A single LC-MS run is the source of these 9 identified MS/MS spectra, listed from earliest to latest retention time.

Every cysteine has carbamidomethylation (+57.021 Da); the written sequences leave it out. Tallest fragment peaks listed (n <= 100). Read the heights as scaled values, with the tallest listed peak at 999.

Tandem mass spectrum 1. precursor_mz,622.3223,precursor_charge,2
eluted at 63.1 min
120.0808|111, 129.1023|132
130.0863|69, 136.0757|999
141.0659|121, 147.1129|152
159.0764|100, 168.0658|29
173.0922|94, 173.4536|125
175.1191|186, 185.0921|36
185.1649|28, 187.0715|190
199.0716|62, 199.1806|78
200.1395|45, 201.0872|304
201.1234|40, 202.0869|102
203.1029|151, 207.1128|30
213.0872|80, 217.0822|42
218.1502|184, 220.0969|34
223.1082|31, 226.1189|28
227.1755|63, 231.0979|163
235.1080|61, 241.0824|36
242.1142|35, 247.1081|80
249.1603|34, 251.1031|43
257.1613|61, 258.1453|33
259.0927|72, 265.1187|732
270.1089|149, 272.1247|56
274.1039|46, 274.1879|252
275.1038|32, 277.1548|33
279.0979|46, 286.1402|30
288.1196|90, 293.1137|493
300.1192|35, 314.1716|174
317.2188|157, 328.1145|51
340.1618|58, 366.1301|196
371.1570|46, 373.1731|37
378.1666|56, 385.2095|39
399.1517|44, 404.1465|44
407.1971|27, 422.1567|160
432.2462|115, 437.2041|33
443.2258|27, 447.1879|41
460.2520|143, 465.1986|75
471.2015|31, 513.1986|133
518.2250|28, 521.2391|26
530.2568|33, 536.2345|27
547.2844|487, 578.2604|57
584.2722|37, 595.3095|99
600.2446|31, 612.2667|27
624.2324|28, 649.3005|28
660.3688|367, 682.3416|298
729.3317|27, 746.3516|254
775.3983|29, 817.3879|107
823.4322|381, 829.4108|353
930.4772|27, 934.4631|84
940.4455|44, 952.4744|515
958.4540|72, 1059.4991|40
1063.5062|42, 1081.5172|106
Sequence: AELLAPAGNMEK (confidence 90%)
Formula: C53H90N14O18S; Monoisotopic mass: 1242.6278 Da; Matched intensity: 13%; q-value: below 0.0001; Source protein: Peptidase, U32 family (yegQ, D5RCV1); Neutral mass: 1242.630 Da
Peak annotations: 129.1023 y_1-H2O, 130.0863 y_1-NH3, 147.1129 y_1, 173.0922 a_2, 201.0872 b_2, 258.1453 y_2-H2O, 314.1716 b_3, 407.1971 y_3, 521.2391 y_4, 578.2604 y_5, 649.3005 y_6, 729.3317 y_7-NH3, 746.3516 y_7, 817.3879 y_8, 930.4772 y_9
Probably co-isolated: YEEYLSGEVR (2+, m/z 622.79): 175.1191 y_1, 274.1879 y_2, 293.1137 b_2, 422.1567 b_3, 460.2520 y_4, 547.2844 y_5, 660.3688 y_6, 823.4322 y_7, 952.4744 y_8, 1081.5172 y_9

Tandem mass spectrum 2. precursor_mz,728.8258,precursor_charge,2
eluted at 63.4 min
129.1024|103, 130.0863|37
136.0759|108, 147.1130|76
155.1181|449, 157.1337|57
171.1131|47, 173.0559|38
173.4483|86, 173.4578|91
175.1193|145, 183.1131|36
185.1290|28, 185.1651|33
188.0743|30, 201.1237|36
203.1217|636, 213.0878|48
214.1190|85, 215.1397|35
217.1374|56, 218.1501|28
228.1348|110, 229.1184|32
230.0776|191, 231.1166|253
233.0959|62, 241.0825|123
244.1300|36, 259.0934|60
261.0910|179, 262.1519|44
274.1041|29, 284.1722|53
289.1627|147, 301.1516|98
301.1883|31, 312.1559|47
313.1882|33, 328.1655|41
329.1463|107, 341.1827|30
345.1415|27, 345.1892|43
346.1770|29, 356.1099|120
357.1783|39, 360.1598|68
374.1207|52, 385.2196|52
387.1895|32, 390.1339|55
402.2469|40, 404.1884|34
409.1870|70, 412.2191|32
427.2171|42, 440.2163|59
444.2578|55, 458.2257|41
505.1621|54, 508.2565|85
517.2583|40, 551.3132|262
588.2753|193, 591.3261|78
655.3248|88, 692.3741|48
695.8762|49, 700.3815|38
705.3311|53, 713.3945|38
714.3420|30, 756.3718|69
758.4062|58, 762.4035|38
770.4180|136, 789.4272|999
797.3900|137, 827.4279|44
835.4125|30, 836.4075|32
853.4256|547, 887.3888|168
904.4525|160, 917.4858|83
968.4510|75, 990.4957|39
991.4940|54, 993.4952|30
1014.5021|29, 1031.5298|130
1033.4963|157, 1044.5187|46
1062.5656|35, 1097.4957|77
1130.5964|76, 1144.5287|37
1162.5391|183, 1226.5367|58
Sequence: VMEEDPTFVM[Oxidation]SR (confidence 99%)
Formula: C61H97N15O22S2; Monoisotopic mass: 1455.6374 Da; Matched intensity: 46%; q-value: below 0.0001; Neutral mass: 1455.637 Da
Peak annotations: 175.1193 y_1, 203.1217 a_2, 231.1166 b_2, 262.1519 y_2, 328.1655 int. PTF-H2O, 345.1892 y_3-CH4SO, 346.1770 int. PTF, 356.1099 int. EED-H2O, 360.1598 b_3, 374.1207 int. EED, 390.1339 int. MEE, 409.1870 y_3, 427.2171 y_7²⁺, 444.2578 y_4-CH4SO, 505.1621 int. MEED, 508.2565 y_4, 591.3261 y_5-CH4SO, 655.3248 y_5, 692.3741 y_6-CH4SO, 756.3718 y_6, 789.4272 y_7-CH4SO, 835.4125 y_7-H2O, 853.4256 y_7, 904.4525 y_8-CH4SO, 968.4510 y_8, 1033.4963 y_9-CH4SO, 1097.4957 y_9, 1162.5391 y_10-CH4SO, 1226.5367 y_10

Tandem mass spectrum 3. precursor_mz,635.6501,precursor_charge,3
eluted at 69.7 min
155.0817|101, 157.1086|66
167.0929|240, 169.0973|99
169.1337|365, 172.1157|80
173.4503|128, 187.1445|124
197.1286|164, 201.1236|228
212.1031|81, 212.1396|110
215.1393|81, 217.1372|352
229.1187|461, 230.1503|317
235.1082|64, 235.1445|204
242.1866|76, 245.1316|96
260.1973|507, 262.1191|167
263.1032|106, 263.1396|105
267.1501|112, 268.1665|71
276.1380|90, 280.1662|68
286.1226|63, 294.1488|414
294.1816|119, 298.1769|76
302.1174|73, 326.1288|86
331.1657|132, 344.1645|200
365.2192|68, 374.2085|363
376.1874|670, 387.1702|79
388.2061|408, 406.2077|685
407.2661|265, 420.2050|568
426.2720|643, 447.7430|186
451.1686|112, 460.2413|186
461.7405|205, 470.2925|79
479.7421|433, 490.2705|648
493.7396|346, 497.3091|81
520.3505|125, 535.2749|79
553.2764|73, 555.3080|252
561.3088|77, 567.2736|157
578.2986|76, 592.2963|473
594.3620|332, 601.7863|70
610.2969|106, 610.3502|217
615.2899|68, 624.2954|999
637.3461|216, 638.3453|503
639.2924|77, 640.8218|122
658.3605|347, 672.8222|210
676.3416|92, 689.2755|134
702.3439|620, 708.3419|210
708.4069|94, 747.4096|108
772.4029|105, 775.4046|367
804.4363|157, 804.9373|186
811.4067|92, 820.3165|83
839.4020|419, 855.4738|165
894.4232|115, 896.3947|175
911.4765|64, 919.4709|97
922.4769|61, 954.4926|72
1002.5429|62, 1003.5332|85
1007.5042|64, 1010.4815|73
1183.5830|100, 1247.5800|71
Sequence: RPMIGM[Oxidation]HFFNPAPVM[Oxidation]K (confidence 90%) or RPM[Oxidation]IGMHFFNPAPVM[Oxidation]K (confidence 5%)
Same sequence; the site is what is uncertain.
Formula: C86H133N23O20S3; Monoisotopic mass: 1903.9259 Da; Matched intensity: 48%; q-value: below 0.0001; Source protein: 3-hydroxyacyl-CoA dehydrogenase, NAD binding domain protein (hbd, D5RAC0); Neutral mass: 1903.928 Da
Peak annotations (first sequence): 230.1503 y_2-CH4SO, 268.1665 int. APV, 276.1380 y_2-H2O, 294.1488 y_2, 344.1645 int. PVM[Oxidation], 365.2192 int. PAPV, 376.1874 y_3-NH3, 420.2050 b_7²⁺, 426.2720 y_4-CH4SO, 460.2413 y_8²⁺, 490.2705 y_4, 493.7396 b_8²⁺, 497.3091 y_5-CH4SO, 555.3080 b_5, 561.3088 y_5, 567.2736 b_9²⁺, 594.3620 y_6-CH4SO, 615.2899 b_10-H2O²⁺, 624.2954 b_10²⁺, 638.3453 b_6-CH4SO, 658.3605 y_6, 672.8222 b_11²⁺, 702.3439 b_6, 708.3419 b_12²⁺, 708.4069 y_7-CH4SO, 772.4029 y_7, 775.4046 b_7-CH4SO, 811.4067 a_7, 839.4020 b_7, 855.4738 y_8-CH4SO, 919.4709 y_8, 922.4769 b_8-CH4SO, 1002.5429 y_9-CH4SO, 1183.5830 b_10-CH4SO, 1247.5800 b_10

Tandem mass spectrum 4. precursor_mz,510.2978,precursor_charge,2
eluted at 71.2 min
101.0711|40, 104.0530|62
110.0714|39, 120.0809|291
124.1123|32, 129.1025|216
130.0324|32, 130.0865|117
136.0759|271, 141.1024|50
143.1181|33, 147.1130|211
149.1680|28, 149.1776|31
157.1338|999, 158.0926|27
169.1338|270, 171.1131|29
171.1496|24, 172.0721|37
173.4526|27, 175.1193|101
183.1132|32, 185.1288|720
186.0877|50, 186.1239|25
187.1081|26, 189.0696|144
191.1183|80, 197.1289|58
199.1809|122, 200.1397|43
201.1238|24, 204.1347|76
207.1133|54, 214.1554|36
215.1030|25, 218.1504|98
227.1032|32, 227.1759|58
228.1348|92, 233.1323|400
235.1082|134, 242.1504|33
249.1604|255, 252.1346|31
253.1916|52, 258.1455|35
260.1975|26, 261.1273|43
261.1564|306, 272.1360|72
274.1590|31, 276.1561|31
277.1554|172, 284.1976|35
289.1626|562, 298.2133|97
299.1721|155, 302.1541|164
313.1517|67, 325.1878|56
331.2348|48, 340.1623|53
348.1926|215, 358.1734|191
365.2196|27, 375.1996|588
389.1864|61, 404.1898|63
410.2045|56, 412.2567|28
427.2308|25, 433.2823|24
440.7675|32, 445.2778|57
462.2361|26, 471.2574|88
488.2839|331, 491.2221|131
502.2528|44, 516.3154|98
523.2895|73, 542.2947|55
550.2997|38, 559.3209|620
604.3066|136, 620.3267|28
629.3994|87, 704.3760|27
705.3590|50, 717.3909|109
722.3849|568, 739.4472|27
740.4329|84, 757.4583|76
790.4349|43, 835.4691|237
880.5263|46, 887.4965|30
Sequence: ALLYAINGGK (confidence 99%)
Formula: C47H78N12O13; Monoisotopic mass: 1018.5811 Da; Matched intensity: 59%; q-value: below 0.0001; Source protein: Formate acetyltransferase (pflB, D5RDZ7); Neutral mass: 1018.581 Da
Peak annotations: 129.1025 y_1-H2O, 130.0865 y_1-NH3, 136.0759 imm(Y), 147.1130 y_1, 157.1338 a_2, 172.0721 int. NG, 185.1288 b_2, 186.1239 y_2-H2O, 187.1081 y_2-NH3, 199.1809 int. LL-CO, 200.1397 int. IN-CO, 204.1347 y_2, 207.1133 int. YA-CO, 227.1759 int. LL, 228.1348 int. IN, 235.1082 int. YA, 249.1604 int. LY-CO, 261.1564 y_3, 277.1554 int. LY, 298.2133 b_3, 299.1721 int. AIN, 348.1926 int. LYA, 358.1734 y_4-NH3, 375.1996 y_4, 462.2361 int. YAIN, 471.2574 y_5-NH3, 488.2839 y_5, 542.2947 y_6-NH3, 559.3209 y_6, 705.3590 y_7-NH3, 722.3849 y_7, 835.4691 y_8

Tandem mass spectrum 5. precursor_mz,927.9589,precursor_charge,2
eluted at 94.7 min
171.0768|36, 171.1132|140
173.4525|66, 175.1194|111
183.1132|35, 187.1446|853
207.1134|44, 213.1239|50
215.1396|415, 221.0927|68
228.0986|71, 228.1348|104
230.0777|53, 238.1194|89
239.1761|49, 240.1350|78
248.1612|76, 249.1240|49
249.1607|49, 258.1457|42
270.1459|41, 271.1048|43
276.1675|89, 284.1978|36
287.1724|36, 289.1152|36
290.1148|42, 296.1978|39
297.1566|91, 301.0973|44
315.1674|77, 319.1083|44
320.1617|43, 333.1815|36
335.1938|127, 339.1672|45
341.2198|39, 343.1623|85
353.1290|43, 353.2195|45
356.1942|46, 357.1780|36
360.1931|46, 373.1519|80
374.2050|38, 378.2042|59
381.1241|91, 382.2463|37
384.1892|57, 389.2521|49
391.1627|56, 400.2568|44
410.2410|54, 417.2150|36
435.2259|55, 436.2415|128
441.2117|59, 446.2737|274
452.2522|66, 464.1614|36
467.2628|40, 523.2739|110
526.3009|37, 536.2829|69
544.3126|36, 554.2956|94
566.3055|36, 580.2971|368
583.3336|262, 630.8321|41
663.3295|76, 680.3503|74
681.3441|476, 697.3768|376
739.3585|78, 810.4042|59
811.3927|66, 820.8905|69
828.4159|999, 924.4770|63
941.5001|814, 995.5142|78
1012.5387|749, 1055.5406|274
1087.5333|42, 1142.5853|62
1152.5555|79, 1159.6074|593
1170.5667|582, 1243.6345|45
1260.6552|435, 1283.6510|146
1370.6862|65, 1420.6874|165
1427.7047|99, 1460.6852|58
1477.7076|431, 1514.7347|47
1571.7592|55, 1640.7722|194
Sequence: TLYGCTFALMNHGLTR (confidence 90%)
Formula: C81H127N23O23S2; Monoisotopic mass: 1853.8917 Da; Matched intensity: 62%; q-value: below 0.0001; Source protein: L-methionine gamma-lyase (FN1419, Q8RDT4); Neutral mass: 1853.903 Da
Peak annotations: 171.1132 int. GL, 175.1194 y_1, 187.1446 a_2, 215.1396 b_2, 221.0927 int. YG, 249.1240 int. TF, 276.1675 y_2, 301.0973 int. GCT-H2O, 319.1083 int. GCT, 320.1617 int. TFA, 360.1931 b_3-H2O, 378.2042 b_3, 381.1241 int. YGC, 389.2521 y_3, 417.2150 b_4-H2O, 435.2259 b_4, 446.2737 y_4, 566.3055 y_5-NH3, 583.3336 y_5, 630.8321 y_11²⁺, 680.3503 y_6-NH3, 697.3768 y_6, 739.3585 y_13²⁺, 810.4042 y_7-H2O, 811.3927 y_7-NH3, 820.8905 y_14²⁺, 828.4159 y_7, 924.4770 y_8-NH3, 941.5001 y_8, 995.5142 y_9-NH3, 1012.5387 y_9, 1142.5853 y_10-NH3, 1159.6074 y_10, 1243.6345 y_11-NH3, 1260.6552 y_11, 1420.6874 y_12, 1460.6852 y_13-NH3, 1477.7076 y_13, 1640.7722 y_14

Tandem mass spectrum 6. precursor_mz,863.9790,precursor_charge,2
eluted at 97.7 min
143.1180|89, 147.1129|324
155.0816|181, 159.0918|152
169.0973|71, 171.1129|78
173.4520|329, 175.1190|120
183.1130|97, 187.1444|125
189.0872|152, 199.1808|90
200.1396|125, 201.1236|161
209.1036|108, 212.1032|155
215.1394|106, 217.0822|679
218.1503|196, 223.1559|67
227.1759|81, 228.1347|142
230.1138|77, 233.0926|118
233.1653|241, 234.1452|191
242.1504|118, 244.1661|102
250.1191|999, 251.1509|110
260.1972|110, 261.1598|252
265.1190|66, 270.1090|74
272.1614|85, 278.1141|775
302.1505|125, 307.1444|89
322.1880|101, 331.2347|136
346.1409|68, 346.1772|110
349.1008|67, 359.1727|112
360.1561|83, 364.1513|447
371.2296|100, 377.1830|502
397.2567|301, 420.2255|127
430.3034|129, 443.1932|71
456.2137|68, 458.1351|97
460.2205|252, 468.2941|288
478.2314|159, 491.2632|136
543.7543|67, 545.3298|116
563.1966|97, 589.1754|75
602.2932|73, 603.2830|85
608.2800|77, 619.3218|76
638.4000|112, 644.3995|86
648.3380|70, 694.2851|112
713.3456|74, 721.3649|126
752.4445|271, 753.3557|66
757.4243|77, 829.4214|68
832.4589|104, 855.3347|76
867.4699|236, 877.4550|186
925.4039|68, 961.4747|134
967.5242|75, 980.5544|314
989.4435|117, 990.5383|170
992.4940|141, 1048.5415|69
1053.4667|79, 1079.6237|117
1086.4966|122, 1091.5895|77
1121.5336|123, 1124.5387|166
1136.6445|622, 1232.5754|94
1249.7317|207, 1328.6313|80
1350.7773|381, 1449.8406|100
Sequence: NYVTLGVIDNGIAHIK (confidence 99%)
Formula: C78H127N21O23; Monoisotopic mass: 1725.9414 Da; Matched intensity: 42%; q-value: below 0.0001; Source protein: Peptidase S8/S53 domain-containing protein (HMPREF0397_1075, D5RCZ0); Neutral mass: 1725.943 Da
Peak annotations: 147.1129 y_1, 242.1504 int. GIA, 250.1191 a_2, 260.1972 y_2, 272.1614 int. TLG, 278.1141 b_2, 322.1880 int. IAH, 359.1727 b_3-H2O, 360.1561 b_3-NH3, 371.2296 int. VTLG, 377.1830 b_3, 397.2567 y_3, 460.2205 b_4-H2O, 468.2941 y_4, 478.2314 b_4, 638.4000 y_6, 648.3380 b_6, 752.4445 y_7, 867.4699 y_8, 980.5544 y_9, 1079.6237 y_10, 1136.6445 y_11, 1249.7317 y_12, 1350.7773 y_13, 1449.8406 y_14

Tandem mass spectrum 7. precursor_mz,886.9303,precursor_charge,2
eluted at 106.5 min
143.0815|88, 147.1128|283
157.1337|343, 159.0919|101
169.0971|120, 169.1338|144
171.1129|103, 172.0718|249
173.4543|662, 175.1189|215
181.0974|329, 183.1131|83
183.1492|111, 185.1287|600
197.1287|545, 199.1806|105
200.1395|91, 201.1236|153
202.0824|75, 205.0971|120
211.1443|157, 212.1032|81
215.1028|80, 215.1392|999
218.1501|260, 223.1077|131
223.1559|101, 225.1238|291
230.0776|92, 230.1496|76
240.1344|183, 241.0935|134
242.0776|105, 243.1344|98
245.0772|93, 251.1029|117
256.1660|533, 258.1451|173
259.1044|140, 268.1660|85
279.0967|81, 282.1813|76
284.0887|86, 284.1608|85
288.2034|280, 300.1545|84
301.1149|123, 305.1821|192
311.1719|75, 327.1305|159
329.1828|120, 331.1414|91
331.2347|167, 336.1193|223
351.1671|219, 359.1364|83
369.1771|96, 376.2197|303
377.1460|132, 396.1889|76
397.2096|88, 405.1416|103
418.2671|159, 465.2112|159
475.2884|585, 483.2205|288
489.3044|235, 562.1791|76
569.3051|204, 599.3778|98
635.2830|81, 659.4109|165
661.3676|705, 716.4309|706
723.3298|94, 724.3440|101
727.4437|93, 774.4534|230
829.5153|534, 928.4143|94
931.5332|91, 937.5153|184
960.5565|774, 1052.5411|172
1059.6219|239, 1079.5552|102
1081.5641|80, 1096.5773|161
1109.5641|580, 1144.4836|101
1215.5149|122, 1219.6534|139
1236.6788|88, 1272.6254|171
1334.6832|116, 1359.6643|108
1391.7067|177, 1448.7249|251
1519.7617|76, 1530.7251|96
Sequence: EIGNSYGDYLWGSLAK (confidence 99%)
Formula: C81H117N19O26; Monoisotopic mass: 1771.8417 Da; Matched intensity: 35%; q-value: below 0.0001; Source protein: Periplasmic binding protein (HMPREF0397_1258, D5RDH3); Neutral mass: 1771.846 Da
Peak annotations: 147.1128 y_1, 159.0919 imm(W), 200.1395 y_2-H2O, 201.1236 y_2-NH3, 215.1392 a_2, 218.1501 y_2, 225.1238 b_2-H2O, 240.1344 int. GSL-H2O, 241.0935 int. GNS-H2O, 243.1344 b_2, 258.1451 int. GSL, 259.1044 int. GNS, 300.1545 b_3, 329.1828 int. GSLA, 331.1414 int. WGS, 331.2347 y_3, 336.1193 int. YGD, 396.1889 b_4-H2O, 418.2671 y_4, 475.2884 y_5, 483.2205 b_5-H2O, 661.3676 y_6, 774.4534 y_7, 937.5153 y_8, 1052.5411 y_9, 1109.5641 y_10, 1272.6254 y_11, 1359.6643 y_12, 1530.7251 y_14

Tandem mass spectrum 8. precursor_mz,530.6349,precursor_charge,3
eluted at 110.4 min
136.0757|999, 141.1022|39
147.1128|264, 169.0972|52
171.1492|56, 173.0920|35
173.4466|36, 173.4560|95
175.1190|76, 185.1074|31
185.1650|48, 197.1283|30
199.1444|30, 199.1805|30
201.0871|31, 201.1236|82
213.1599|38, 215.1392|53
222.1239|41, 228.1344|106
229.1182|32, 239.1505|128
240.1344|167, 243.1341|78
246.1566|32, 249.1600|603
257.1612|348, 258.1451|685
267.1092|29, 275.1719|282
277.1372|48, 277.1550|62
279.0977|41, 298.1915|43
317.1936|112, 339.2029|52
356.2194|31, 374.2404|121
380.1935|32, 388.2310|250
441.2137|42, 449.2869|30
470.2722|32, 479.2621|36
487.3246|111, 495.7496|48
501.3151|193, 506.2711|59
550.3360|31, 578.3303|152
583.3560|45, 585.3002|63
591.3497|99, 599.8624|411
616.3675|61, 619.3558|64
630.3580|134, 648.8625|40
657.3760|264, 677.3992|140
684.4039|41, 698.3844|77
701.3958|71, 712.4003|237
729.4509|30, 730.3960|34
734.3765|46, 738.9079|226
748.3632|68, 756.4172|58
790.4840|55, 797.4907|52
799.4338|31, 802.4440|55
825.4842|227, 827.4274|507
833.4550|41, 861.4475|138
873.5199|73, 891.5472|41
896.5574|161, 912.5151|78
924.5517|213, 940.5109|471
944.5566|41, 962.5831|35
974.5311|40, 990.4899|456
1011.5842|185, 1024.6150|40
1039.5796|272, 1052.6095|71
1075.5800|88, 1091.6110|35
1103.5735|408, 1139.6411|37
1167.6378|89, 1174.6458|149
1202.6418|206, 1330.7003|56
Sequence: LYDIREALELVQK (confidence 99%)
Formula: C72H120N18O22; Monoisotopic mass: 1588.8825 Da; Matched intensity: 43%; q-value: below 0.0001; Source protein: Large ribosomal subunit protein uL1 (rplA, Q8RHI3); Neutral mass: 1588.883 Da
Peak annotations: 136.0757 imm(Y), 147.1128 y_1, 249.1600 a_2, 257.1612 y_2-H2O, 258.1451 y_2-NH3, 275.1719 y_2, 277.1550 b_2, 356.2194 int. LEL, 374.2404 y_3, 470.2722 int. IREA, 487.3246 y_4, 591.3497 y_10-NH3²⁺, 599.8624 y_10²⁺, 616.3675 y_5, 648.8625 y_11-NH3²⁺, 657.3760 y_11²⁺, 729.4509 y_6, 730.3960 y_12-NH3²⁺, 738.9079 y_12²⁺, 833.4550 a_7, 861.4475 b_7, 974.5311 b_8, 1075.5800 a_9, 1103.5735 b_9

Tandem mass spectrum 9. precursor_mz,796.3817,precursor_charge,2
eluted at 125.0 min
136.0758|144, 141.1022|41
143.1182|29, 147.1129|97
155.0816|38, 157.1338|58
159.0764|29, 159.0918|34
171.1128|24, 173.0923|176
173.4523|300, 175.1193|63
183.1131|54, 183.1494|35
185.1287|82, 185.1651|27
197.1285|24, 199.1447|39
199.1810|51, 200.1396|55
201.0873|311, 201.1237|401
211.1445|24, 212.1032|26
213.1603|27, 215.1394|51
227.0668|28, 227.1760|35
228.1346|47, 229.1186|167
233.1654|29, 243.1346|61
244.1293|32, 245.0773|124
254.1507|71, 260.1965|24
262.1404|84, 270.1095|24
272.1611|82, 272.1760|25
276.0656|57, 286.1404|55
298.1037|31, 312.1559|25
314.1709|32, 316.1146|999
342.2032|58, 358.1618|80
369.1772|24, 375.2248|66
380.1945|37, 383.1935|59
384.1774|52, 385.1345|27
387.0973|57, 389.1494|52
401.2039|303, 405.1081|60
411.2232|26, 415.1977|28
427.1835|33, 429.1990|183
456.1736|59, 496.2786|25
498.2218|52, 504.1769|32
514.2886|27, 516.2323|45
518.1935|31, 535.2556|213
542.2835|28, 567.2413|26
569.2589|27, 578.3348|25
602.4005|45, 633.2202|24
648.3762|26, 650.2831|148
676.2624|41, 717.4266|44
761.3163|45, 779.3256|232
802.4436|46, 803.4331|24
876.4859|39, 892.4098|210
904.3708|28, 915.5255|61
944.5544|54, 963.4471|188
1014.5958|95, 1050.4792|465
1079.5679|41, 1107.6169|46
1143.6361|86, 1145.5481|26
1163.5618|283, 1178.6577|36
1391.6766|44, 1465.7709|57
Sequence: AEDILSAIEDCLDK (confidence 99%)
Formula: C66H110N16O27S; Monoisotopic mass: 1590.7447 Da; Matched intensity: 70%; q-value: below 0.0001; Source protein: CbiG (HMPREF0397_0029, D5R9Z4); Neutral mass: 1590.749 Da
Peak annotations: 147.1129 y_1, 157.1338 int. AI-CO, 159.0764 int. SA, 173.0923 a_2, 183.1131 int. LS-H2O, 185.1287 int. AI, 199.1810 int. IL-CO, 201.0873 b_2, 201.1237 int. LS, 215.1394 int. IE-CO, 227.0668 int. ED-H2O, 227.1760 int. IL, 229.1186 int. DI, 243.1346 int. IE, 244.1293 y_2-H2O, 245.0773 int. ED, 254.1507 int. LSA-H2O, 262.1404 y_2, 272.1611 int. LSA, 276.0656 int. DC, 298.1037 b_3-H2O, 314.1709 int. AIE, 316.1146 b_3, 342.2032 int. DIL, 358.1618 int. EDI, 375.2248 y_3, 387.0973 int. EDC-H2O, 389.1494 int. DCL, 401.2039 a_4, 405.1081 int. EDC, 429.1990 b_4, 504.1769 int. DCLD, 514.2886 a_5, 518.1935 int. IEDC, 535.2556 y_4, 542.2835 b_5, 650.2831 y_5, 761.3163 y_6-H2O, 779.3256 y_6, 892.4098 y_7, 963.4471 y_8, 1050.4792 y_9, 1145.5481 y_10-H2O, 1163.5618 y_10, 1391.6766 y_12

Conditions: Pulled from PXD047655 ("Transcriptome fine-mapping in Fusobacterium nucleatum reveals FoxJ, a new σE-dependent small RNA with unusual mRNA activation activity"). The sample was prepared from Fusobacterium nucleatum subsp. nucleatum ATCC 23726. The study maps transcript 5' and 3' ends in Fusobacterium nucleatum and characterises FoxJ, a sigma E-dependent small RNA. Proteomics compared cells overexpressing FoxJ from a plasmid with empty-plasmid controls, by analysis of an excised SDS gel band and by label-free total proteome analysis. The sample: strain: ATCC 23726; material: cells; genome: NZ_CP028109.1. Proteins were subjected to digestion with trypsin. Peptides were fragmented with HCD and the spectra were recorded on Orbitrap Fusion.